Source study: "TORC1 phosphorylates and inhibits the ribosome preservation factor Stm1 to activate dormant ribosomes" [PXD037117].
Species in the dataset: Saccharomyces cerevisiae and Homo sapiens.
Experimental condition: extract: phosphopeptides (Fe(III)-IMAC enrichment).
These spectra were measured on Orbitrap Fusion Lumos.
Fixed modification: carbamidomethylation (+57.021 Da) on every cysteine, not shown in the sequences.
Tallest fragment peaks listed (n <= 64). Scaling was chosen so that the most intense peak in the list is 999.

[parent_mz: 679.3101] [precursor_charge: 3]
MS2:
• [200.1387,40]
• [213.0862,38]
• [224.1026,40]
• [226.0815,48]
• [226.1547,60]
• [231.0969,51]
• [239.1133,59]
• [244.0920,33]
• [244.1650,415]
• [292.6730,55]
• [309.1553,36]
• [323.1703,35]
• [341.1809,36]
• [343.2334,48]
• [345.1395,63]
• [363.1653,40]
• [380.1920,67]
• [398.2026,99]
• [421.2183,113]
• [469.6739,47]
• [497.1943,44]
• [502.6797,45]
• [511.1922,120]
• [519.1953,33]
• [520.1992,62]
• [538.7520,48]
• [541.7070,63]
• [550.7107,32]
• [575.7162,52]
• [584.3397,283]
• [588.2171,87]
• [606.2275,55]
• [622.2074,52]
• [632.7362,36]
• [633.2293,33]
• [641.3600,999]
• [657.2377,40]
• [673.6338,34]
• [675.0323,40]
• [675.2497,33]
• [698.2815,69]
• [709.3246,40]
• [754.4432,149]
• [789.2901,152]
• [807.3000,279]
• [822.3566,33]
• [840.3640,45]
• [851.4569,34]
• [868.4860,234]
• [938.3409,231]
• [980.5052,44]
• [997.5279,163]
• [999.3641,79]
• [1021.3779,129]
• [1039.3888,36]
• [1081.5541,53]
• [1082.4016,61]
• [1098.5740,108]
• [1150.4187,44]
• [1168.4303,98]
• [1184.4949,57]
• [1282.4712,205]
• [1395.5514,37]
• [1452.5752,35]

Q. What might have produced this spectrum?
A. HTS[+79.9663]ISSNMTENIGPGSVPK [85%] / HT[+79.9663]SISSNMTENIGPGSVPK [5%]
These differ only in where the modification sits.

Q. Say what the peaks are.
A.
y2: 244.1650
y3: 343.2334
y6: 584.3397
y6^2: 292.6730
y7: 641.3600
y8: 754.4432
y9: 868.4860
y10: 997.5279
y11: 1098.5740
b2: 239.1133
b4: 519.1953
b5: 606.2275
b7: 807.3000
b8: 938.3409
b8^2: 469.6739
b9: 1039.3888
b9^2: 520.1992
b10: 1168.4303
b11: 1282.4712
b12: 1395.5514
b12^2: 698.2815
b13: 1452.5752
y2-H2O: 226.1547
y9-NH3: 851.4569
y10-NH3: 980.5052
y11-NH3: 1081.5541
b4-H3PO4: 421.2183
b5-H2O: 588.2171
b6-H2O: 675.2497
b7-H3PO4: 709.3246
b7-H2O: 789.2901
b8-H3PO4: 840.3640
b9-H2O: 1021.3779
b9-H2O^2: 511.1922
b10-H2O: 1150.4187
b10-H2O^2: 575.7162
b11-H3PO4: 1184.4949
b11-H2O^2: 632.7362
b11-NH3^2: 633.2293
prec-NH3^3: 673.6338
internal-TE-H2O: 213.0862
internal-EN-H2O: 226.0815
internal-TE: 231.0969
internal-EN: 244.0920
internal-PGSV: 341.1809
internal-TEN: 345.1395

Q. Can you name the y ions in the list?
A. y2, y3, y6, y7, y8, y9, y10 and y11.

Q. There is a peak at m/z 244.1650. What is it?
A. It is y2 at m/z 244.1650: the last 2 residues (PK), charge 1+.